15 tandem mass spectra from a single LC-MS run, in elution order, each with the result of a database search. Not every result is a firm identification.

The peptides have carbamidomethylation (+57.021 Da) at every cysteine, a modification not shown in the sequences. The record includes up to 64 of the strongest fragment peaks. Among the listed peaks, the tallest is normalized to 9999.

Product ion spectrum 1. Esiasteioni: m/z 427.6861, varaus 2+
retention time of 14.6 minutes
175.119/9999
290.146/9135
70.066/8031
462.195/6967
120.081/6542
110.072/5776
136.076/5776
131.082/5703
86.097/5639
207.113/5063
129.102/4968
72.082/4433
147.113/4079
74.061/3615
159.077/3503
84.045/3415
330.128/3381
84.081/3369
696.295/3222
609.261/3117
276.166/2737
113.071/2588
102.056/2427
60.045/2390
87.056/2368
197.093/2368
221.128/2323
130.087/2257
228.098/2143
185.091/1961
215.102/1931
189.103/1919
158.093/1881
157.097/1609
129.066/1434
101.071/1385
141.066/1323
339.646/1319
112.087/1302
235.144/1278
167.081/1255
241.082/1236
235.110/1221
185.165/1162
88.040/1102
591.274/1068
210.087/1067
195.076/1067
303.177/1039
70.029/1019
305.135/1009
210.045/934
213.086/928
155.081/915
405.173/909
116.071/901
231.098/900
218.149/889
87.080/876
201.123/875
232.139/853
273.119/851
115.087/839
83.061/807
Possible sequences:
#1 ASSFGDDR - 0.99
Termini: one end was not made by the enzyme; Stretches of unproven order: A1-S2
Interpreted peaks:
m/z 175.119: y1
m/z 290.146: y2
m/z 462.195: y4
m/z 120.081: imm F
m/z 131.082: a2
m/z 159.077: b2
m/z 696.295: y6
m/z 609.261: y5
m/z 60.045: imm S
m/z 228.098: b3-H2O
m/z 158.093: y1-NH3
m/z 141.066: b2-H2O
m/z 339.646: y6-H2O++
m/z 112.087: imm R-NH3
m/z 88.040: imm D
m/z 305.135: y5++
m/z 405.173: y3
m/z 273.119: y2-NH3

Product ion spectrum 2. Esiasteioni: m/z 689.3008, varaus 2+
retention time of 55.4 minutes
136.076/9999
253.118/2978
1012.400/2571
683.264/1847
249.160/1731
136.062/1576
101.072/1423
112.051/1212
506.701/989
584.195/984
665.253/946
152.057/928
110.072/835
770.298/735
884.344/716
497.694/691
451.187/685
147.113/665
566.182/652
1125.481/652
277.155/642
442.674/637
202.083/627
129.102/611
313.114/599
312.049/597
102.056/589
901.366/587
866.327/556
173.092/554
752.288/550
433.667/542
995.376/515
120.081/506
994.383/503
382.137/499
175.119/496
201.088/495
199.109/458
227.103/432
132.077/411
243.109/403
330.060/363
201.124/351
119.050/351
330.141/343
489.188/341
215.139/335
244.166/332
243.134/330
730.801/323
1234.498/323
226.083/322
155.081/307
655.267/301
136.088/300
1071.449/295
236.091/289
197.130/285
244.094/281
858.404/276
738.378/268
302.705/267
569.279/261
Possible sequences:
#1 EDHSDVSNQLYA - 0.99
Termini: one end was not made by the enzyme; Stretches of unproven order: E1-H3, S4-D5, Y11-A12
Interpreted peaks:
m/z 136.076: imm Y
m/z 253.118: y2
m/z 1012.400: b9
m/z 683.264: b6
m/z 249.160: internal-LY-CO
m/z 101.072: imm Q
m/z 506.701: b9++
m/z 584.195: b5
m/z 665.253: b6-H2O
m/z 110.072: imm H
m/z 770.298: b7
m/z 884.344: b8
m/z 497.694: b9-H2O++
m/z 566.182: b5-H2O
m/z 1125.481: b10
m/z 277.155: internal-LY
m/z 442.674: b8++
m/z 202.083: internal-SN
m/z 102.056: a1
m/z 866.327: b8-H2O
m/z 752.288: b7-H2O
m/z 433.667: b8-H2O++
m/z 995.376: b9-NH3
m/z 994.383: b9-H2O
m/z 382.137: b3
m/z 243.109: internal-NQ
m/z 330.141: internal-SNQ
m/z 655.267: a6

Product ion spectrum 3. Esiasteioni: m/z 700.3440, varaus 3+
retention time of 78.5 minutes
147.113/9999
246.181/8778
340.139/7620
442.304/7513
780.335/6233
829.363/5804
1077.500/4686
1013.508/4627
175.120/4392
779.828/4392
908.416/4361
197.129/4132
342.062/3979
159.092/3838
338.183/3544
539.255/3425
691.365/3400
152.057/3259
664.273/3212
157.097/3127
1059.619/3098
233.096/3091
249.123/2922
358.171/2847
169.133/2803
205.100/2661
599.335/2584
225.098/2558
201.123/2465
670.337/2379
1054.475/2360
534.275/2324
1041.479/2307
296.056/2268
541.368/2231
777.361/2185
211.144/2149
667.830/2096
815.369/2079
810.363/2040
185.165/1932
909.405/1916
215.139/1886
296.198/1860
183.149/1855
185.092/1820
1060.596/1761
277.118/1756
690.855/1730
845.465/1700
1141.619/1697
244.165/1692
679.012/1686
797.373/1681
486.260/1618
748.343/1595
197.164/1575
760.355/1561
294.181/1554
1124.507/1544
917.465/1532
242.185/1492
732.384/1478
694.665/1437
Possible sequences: unassigned

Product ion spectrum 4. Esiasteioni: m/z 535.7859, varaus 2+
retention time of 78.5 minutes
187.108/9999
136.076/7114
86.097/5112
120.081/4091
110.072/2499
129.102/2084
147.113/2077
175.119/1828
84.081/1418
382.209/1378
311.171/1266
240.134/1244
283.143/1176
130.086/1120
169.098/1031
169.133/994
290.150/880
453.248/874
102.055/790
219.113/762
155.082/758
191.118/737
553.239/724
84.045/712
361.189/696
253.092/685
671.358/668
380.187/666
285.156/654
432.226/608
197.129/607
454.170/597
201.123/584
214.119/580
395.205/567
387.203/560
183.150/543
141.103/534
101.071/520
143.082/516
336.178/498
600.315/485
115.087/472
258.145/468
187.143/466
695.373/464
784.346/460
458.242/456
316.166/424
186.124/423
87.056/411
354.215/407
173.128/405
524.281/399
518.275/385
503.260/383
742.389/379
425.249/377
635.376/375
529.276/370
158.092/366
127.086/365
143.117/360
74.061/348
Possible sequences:
#1 FAAAAPAAAAAPA - 0.99
Termini: one end was not made by the enzyme; Stretches of unproven order: F1-A2, P12-A13
Interpreted peaks:
m/z 187.108: y2
m/z 120.081: imm F
m/z 382.209: internal-PAAAA
m/z 311.171: y4-H2O
m/z 240.134: y3-H2O
m/z 169.098: y2-H2O
m/z 290.150: b3
m/z 453.248: internal-PAAAAA
m/z 219.113: b2
m/z 191.118: a2
m/z 361.189: b4
m/z 671.358: b8
m/z 285.156: internal-AAAA
m/z 432.226: b5
m/z 214.119: internal-AAA
m/z 600.315: b7
m/z 258.145: y3
m/z 742.389: b9
m/z 529.276: b6

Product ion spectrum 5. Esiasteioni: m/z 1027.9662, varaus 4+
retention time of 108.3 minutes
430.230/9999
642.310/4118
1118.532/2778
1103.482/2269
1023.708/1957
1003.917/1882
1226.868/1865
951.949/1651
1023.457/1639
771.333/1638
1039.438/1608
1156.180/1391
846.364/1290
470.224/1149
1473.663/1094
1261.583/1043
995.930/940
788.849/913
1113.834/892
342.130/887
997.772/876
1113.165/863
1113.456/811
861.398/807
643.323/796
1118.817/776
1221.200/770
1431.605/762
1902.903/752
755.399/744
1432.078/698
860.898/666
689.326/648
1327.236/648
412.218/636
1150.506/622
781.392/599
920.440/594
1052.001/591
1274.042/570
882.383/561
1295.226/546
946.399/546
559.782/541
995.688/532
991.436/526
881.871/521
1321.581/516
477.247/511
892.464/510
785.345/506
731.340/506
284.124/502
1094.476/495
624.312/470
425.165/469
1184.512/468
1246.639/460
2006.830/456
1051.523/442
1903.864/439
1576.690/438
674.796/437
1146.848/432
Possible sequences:
#1 KPEDWDEREYIDDAEDAKPEDWEKPEHIPDPDAK via the M+1 peak - 0.99
Stretches of unproven order: P2-D4, W5-D6, E7-Y10, P19-D21, W22-E23, P25-E26, P29-D30, P31-K34
Interpreted peaks:
m/z 430.230: y4
m/z 642.310: y6
m/z 1118.532: y10
m/z 1103.482: b18++
m/z 1023.708: precursor-NH3++++ iso1
m/z 1003.917: b16++
m/z 1226.868: b30+++
m/z 951.949: y16++
m/z 1023.457: precursor-NH3++++
m/z 771.333: b6
m/z 1039.438: b17++
m/z 1156.180: b28+++
m/z 846.364: b13++
m/z 470.224: b4
m/z 995.930: y33++++ iso1
m/z 788.849: b12++
m/z 342.130: internal-PED
m/z 1113.165: y28+++
m/z 1431.605: b23++
m/z 1902.903: y16
m/z 755.399: y7
m/z 689.326: internal-PEHIPD
m/z 1327.236: y33+++
m/z 412.218: y4-H2O
m/z 781.392: y13++
m/z 1274.042: b21++
m/z 946.399: b15++
m/z 559.782: y10++
m/z 995.688: y33++++
m/z 881.871: b14++
m/z 477.247: internal-PEHI
m/z 892.464: y8
m/z 785.345: internal-PEDWEK
m/z 731.340: b11++
m/z 284.124: internal-PDA
m/z 1094.476: b18-H2O++
m/z 425.165: internal-PDPD
m/z 1246.639: y11
m/z 2006.830: b16
m/z 1051.523: y18++
m/z 1576.690: b12
m/z 674.796: b10++

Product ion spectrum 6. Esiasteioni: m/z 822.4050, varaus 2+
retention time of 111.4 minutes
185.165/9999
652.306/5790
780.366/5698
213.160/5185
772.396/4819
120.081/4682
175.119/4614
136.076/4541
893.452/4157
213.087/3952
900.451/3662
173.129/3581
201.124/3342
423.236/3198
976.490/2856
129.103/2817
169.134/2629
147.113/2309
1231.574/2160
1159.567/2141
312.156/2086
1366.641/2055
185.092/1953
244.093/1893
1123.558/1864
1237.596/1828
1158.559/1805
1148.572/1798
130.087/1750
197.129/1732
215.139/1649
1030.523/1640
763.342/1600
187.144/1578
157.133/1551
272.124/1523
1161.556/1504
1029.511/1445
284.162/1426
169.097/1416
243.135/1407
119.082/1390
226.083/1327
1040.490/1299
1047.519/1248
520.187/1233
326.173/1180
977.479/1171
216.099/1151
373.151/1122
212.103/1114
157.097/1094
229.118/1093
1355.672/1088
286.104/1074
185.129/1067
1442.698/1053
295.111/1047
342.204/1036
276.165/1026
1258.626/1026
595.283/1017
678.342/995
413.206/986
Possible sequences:
#1 VIENFM(+15.99)IQGGDFTR via the M+1 peak - 0.99
Stretches of unproven order: V1-I2, N4-F5, G10-D11
Interpreted peaks:
m/z 185.165: a2
m/z 652.306: y6
m/z 780.366: y7
m/z 213.160: b2
m/z 120.081: imm F
m/z 175.119: y1
m/z 893.452: y8
m/z 423.236: y3
m/z 976.490: y9-CH4SO
m/z 1366.641: y12-CH4SO
m/z 1123.558: y10-CH4SO
m/z 1237.596: y11-CH4SO
m/z 763.342: y7-NH3
m/z 1040.490: y9
m/z 342.204: b3
m/z 276.165: y2
m/z 595.283: y5

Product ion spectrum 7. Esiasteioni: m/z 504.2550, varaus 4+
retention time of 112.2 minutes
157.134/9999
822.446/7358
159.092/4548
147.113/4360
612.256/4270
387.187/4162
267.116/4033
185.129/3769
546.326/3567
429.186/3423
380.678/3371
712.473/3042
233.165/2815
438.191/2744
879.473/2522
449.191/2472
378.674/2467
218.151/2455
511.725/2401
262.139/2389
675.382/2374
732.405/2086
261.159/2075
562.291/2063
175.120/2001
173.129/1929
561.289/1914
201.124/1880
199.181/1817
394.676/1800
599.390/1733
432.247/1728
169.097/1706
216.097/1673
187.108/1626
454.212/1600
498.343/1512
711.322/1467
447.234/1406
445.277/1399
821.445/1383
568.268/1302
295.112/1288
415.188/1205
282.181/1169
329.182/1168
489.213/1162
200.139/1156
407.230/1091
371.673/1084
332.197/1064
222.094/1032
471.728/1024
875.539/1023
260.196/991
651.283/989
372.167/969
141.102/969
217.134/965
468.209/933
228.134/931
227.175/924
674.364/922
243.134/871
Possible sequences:
#1 FN(+0.98)GGGHINHSIFWTNLAK - 0.80
#2 other - 0.20
Interpreted peaks:
m/z 159.092: imm W
m/z 147.113: y1
m/z 546.326: y5
m/z 879.473: y7
m/z 218.151: y2
m/z 511.725: b10++
m/z 732.405: y6
m/z 201.124: y2-NH3
m/z 445.277: y4
m/z 568.268: b11++
m/z 200.139: y2-H2O
m/z 468.209: b9++

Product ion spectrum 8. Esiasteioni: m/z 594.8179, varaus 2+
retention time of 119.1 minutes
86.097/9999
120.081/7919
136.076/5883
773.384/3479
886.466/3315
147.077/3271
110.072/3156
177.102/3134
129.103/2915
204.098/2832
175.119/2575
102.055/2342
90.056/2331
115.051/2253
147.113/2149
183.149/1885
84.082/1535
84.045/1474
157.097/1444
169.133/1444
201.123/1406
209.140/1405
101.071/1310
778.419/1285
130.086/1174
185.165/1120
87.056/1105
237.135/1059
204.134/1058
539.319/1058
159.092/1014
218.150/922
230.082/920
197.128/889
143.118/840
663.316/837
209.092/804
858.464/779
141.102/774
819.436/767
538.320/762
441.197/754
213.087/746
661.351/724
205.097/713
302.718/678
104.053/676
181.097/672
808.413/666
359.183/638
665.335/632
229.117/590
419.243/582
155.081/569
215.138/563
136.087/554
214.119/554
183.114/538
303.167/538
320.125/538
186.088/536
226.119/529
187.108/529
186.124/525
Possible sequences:
#1 KPDIDGFLVGGA - 0.80
#2 other - 0.20
Interpreted peaks:
m/z 86.097: imm L/I
m/z 120.081: imm F
m/z 773.384: b7
m/z 886.466: b8
m/z 147.077: y2
m/z 204.098: y3
m/z 90.056: y1
m/z 84.082: imm K-NH3
m/z 441.197: internal-PDID
m/z 214.119: internal-VGG
m/z 303.167: y4
m/z 320.125: internal-DGF
m/z 186.088: y3-H2O

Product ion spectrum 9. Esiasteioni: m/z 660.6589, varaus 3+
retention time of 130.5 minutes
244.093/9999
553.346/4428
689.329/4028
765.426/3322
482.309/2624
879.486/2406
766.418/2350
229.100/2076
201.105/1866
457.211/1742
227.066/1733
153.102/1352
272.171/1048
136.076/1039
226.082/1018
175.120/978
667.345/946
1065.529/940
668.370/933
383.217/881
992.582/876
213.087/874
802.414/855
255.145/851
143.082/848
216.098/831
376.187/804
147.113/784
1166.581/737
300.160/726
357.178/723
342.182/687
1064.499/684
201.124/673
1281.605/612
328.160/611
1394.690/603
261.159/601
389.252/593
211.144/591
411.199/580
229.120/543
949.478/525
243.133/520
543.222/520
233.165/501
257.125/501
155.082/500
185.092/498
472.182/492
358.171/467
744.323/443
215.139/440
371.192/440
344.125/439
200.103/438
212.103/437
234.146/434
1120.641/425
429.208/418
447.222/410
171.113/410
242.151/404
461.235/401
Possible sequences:
#1 DQIPMLDTGENPDAPLPR via the M+1 peak - 0.99
Stretches of unproven order: D1-Q2, P4-M5, G9-N11, P15-L16
Interpreted peaks:
m/z 244.093: b2
m/z 553.346: y5
m/z 689.329: y13-NH3++
m/z 765.426: y7
m/z 482.309: y4
m/z 229.100: internal-PM
m/z 201.105: internal-PM-CO
m/z 457.211: internal-PMLD
m/z 227.066: b2-NH3
m/z 272.171: y2
m/z 226.082: b2-H2O
m/z 175.120: y1
m/z 1065.529: y10
m/z 668.370: y6
m/z 383.217: y7++
m/z 213.087: internal-PD
m/z 255.145: y2-NH3
m/z 216.098: a2
m/z 1166.581: y11
m/z 357.178: b3
m/z 201.124: internal-LD-CO
m/z 1281.605: y12
m/z 1394.690: y13
m/z 211.144: internal-IP
m/z 229.120: internal-LD
m/z 185.092: internal-PD-CO
m/z 212.103: internal-NP
m/z 242.151: internal-QI

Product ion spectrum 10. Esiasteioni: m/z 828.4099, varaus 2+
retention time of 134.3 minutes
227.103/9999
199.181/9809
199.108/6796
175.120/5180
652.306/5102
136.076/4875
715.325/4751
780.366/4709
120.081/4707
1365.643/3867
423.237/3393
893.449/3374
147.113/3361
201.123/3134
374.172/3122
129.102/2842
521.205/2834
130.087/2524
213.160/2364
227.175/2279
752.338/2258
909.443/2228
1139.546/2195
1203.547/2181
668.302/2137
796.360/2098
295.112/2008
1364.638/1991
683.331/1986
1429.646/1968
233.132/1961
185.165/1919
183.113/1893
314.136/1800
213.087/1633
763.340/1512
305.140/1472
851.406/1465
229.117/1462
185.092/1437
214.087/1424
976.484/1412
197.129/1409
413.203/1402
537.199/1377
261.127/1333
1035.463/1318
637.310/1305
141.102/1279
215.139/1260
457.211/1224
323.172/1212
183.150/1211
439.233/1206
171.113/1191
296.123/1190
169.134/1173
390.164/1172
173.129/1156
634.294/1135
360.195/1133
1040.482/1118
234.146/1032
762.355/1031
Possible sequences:
#1 IIPEFM(+31.99)IQGGDFTR - 0.90
Stretches of unproven order: P3-E4, F5-M6, G9-D11, F12-T13
Interpreted peaks:
m/z 199.181: a2
m/z 175.120: y1
m/z 652.306: y6
m/z 715.325: y12++
m/z 780.366: y7
m/z 120.081: imm F
m/z 423.237: y3
m/z 893.449: y8
m/z 374.172: internal-PEF
m/z 227.175: b2
m/z 1203.547: y10
m/z 1429.646: y12
m/z 763.340: y7-NH3
m/z 537.199: internal-PEFM(+31.99)
m/z 634.294: y6-H2O
m/z 762.355: y7-H2O

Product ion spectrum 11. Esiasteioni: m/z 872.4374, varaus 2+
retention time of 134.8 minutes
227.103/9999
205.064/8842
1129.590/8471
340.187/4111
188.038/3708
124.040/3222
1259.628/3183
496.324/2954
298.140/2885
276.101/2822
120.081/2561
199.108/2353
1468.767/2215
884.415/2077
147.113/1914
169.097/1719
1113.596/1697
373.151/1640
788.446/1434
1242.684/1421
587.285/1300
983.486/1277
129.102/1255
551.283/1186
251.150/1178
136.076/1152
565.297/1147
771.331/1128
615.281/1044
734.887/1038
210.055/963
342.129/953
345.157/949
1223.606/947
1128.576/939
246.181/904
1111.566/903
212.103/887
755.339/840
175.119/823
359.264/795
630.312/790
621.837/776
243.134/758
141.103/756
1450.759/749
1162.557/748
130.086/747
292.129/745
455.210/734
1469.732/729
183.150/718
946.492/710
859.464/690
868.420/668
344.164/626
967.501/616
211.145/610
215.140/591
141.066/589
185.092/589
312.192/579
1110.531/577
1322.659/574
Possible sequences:
#1 GM(+15.99)APELP(+15.99)EDLYHLVK - 0.70
#2 other - 0.30
Interpreted peaks:
m/z 205.064: b2
m/z 1129.590: y9
m/z 340.187: internal-PEL
m/z 496.324: y4
m/z 298.140: internal-APE
m/z 276.101: b3
m/z 1468.767: y12
m/z 147.113: y1
m/z 373.151: b4
m/z 1242.684: y10
m/z 587.285: a6
m/z 129.102: y1-H2O
m/z 551.283: b6-CH4SO
m/z 136.076: imm Y
m/z 565.297: y9++
m/z 771.331: internal-P(+15.99)EDLYH
m/z 615.281: b6
m/z 734.887: y12++
m/z 345.157: a4
m/z 246.181: y2
m/z 212.103: b3-CH4SO
m/z 359.264: y3
m/z 621.837: y10++
m/z 1450.759: y12-H2O
m/z 130.086: y1-NH3
m/z 141.066: b2-CH4SO

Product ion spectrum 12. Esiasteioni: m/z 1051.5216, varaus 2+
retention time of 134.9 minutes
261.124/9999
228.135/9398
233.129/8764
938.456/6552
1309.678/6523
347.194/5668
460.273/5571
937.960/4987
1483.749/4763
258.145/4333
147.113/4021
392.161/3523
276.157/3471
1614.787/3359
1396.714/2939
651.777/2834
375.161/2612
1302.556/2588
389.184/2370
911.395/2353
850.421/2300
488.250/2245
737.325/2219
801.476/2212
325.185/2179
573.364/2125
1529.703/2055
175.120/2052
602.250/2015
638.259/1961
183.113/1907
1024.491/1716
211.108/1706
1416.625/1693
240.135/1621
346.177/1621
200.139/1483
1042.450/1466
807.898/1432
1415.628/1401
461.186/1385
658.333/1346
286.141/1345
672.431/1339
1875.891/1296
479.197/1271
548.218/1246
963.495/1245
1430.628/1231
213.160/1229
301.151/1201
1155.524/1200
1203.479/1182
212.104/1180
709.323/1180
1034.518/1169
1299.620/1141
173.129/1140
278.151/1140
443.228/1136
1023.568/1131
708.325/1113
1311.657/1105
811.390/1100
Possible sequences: no confident match

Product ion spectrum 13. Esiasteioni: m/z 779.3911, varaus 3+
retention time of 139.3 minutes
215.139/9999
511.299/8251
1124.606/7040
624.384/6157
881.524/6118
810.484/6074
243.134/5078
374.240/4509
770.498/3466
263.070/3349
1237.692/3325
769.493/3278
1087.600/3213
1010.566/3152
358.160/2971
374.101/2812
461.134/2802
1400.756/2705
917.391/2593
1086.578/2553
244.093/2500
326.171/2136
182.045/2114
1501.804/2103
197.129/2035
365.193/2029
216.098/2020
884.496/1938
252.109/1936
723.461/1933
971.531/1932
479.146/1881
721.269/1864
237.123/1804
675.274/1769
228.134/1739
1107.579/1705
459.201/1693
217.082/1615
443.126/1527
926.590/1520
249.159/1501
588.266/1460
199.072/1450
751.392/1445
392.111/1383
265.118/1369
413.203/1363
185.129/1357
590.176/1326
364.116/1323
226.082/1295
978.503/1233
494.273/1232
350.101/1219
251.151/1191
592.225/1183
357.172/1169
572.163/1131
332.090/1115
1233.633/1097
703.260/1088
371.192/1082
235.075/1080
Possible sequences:
#1 IEDM(+15.99)SELTYLNEASVLHNLK via the M+1 peak - 0.99
Stretches of unproven order: I1-E2, M4-S5, S14-V15, N18-K20
Interpreted peaks:
m/z 215.139: a2
m/z 511.299: y4
m/z 1124.606: y10
m/z 624.384: y5
m/z 881.524: y8
m/z 810.484: y7
m/z 243.134: b2
m/z 374.240: y3
m/z 263.070: internal-DM(+15.99)
m/z 1237.692: y11
m/z 1010.566: y9
m/z 358.160: b3
m/z 374.101: internal-EDM(+15.99)-H2O
m/z 1400.756: y12
m/z 917.391: b8-H2O
m/z 244.093: internal-NE
m/z 1501.804: y13
m/z 365.193: internal-LHN
m/z 216.098: internal-NE-CO
m/z 252.109: internal-HN
m/z 479.146: internal-EDM(+15.99)S
m/z 721.269: b6
m/z 237.123: internal-TY-CO
m/z 228.134: internal-LN
m/z 1107.579: y10-NH3
m/z 217.082: internal-SE
m/z 199.072: internal-SE-H2O
m/z 392.111: internal-EDM(+15.99)
m/z 265.118: internal-TY
m/z 364.116: internal-M(+15.99)SE
m/z 226.082: internal-NE-H2O
m/z 494.273: y4-NH3
m/z 350.101: internal-DM(+15.99)S
m/z 251.151: internal-LH
m/z 592.225: b5
m/z 332.090: internal-DM(+15.99)S-H2O
m/z 703.260: b6-H2O
m/z 235.075: internal-M(+15.99)S

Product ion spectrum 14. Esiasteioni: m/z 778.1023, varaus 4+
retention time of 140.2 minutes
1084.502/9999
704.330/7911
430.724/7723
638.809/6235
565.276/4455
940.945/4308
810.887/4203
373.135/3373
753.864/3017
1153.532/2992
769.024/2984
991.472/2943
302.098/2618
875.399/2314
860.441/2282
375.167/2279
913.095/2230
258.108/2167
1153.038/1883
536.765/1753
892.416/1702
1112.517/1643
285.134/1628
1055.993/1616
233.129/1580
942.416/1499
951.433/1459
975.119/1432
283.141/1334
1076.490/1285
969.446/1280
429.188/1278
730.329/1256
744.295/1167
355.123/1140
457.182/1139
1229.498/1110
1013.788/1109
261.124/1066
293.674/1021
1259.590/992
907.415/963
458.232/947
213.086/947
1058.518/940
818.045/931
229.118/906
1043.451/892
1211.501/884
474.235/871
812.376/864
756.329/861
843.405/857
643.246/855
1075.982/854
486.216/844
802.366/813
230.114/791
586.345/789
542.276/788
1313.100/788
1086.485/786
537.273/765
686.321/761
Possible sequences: unidentified

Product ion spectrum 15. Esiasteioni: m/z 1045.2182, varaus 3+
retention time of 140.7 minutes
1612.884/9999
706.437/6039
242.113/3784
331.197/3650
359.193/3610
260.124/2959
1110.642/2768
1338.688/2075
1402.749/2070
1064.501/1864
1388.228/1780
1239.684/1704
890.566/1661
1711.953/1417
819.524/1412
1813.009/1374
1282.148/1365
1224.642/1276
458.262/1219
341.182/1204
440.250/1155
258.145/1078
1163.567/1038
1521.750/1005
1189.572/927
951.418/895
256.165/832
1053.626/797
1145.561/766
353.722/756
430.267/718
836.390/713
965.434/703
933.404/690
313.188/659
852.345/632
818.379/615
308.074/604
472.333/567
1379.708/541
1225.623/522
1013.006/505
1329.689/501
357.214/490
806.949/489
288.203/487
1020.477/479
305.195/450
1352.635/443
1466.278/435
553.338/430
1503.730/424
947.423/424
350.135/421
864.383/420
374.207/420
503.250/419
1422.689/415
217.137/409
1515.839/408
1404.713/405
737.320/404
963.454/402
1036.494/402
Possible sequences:
#1 TTGVVLDSGD(-18.01)GVTHTVPIYEGYALPHAILR - 0.50
#2 TTGVVLDSGDGVT(-18.01)HTVPIYEGYALPHAILR - 0.25
#3 TTGVVLDS(-18.01)GDGVTHTVPIYEGYALPHAILR - 0.05
#4 other - 0.20
These differ only in where the modification sits.
Interpreted peaks, assuming the first:
m/z 1612.884: y14
m/z 706.437: y6
m/z 242.113: b3-H2O
m/z 331.197: a4
m/z 359.193: b4
m/z 260.124: b3
m/z 1110.642: y10
m/z 1338.688: y25++
m/z 1402.749: y12
m/z 1388.228: y26++
m/z 1239.684: y11
m/z 890.566: y8
m/z 1711.953: y15
m/z 819.524: y7
m/z 1813.009: y16
m/z 1282.148: y24++
m/z 1224.642: y23++
m/z 458.262: b5
m/z 341.182: b4-H2O
m/z 440.250: b5-H2O
m/z 258.145: internal-TGV
m/z 1521.750: b16
m/z 256.165: internal-GVV
m/z 1053.626: y9
m/z 353.722: y6++
m/z 430.267: a5
m/z 1379.708: y26-NH3++
m/z 1329.689: y25-H2O++
m/z 357.214: internal-TGVV
m/z 806.949: y14++
m/z 288.203: y2
m/z 305.195: y5++
m/z 1466.278: y28++
m/z 553.338: b6-H2O
m/z 1503.730: b16-H2O
m/z 350.135: internal-YEG
m/z 374.207: internal-PIY
m/z 503.250: internal-PIYE
m/z 1422.689: b15
m/z 1515.839: y13

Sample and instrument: The study covers Caenorhabditis elegans and Homo sapiens. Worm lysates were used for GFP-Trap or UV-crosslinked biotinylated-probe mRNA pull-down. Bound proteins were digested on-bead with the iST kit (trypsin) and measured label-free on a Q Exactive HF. Cleavage enzyme: trypsin. MS instrument: Q Exactive HF | fragmentation: HCD.